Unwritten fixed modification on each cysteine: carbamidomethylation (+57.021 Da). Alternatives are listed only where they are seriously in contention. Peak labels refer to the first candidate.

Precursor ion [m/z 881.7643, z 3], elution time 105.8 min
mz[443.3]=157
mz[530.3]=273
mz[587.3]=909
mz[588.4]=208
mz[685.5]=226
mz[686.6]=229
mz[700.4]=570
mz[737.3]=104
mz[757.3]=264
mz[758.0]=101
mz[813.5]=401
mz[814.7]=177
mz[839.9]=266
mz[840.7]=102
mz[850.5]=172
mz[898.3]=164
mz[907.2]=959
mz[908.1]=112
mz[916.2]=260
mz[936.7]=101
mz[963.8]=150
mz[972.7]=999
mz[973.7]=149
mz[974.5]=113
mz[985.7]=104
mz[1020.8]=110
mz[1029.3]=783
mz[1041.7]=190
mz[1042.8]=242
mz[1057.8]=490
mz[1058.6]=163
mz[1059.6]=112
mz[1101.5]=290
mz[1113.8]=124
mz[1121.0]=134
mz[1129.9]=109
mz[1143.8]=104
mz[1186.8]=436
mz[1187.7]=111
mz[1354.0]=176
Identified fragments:
443.3: y4
530.3: y5
587.3: y6
588.4: y6 13C
700.4: y7
737.3: b7-NH3
813.5: y8
814.7: y8 13C
907.2: b17-H2O^2
916.2: b17^2
936.7: y18-H2O^2
972.7: b18^2
985.7: y10
1029.3: b19^2
1057.8: b20^2
1101.5: b21^2
1129.9: b22^2
1186.8: b23^2
Leading candidate: SGNSFNFGYLNDTIQTAIIGSGNPR 90%
Modified residues: none
Chemical formula: C115H175N33O39
Calculated monoisotopic mass: 2642.2725 Da
Cleavages seen: 8 of 24
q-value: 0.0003
Protein match: Alkaline amylopullulanas (mhp605, Q5ZZV2)
Neutral mass: 2642.271 Da
Order not fixed by the main ion series: S1-Q15, T16-A17, P24-R25

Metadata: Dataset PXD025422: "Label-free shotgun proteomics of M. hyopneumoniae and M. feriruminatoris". Organisms in this study: Mesomycoplasma hyopneumoniae 232 and Mycoplasma feriruminatoris. Sample conditions: strain: 232; material: cells; medium: Hayflick medium without glucose with 0.5% sodium pyruvate; time: 48 h growth. The protease used was trypsin. Instrument: LTQ Orbitrap Velos (fragmentation by CID). Low-resolution MS/MS; allow 0.5 m/z on fragment masses.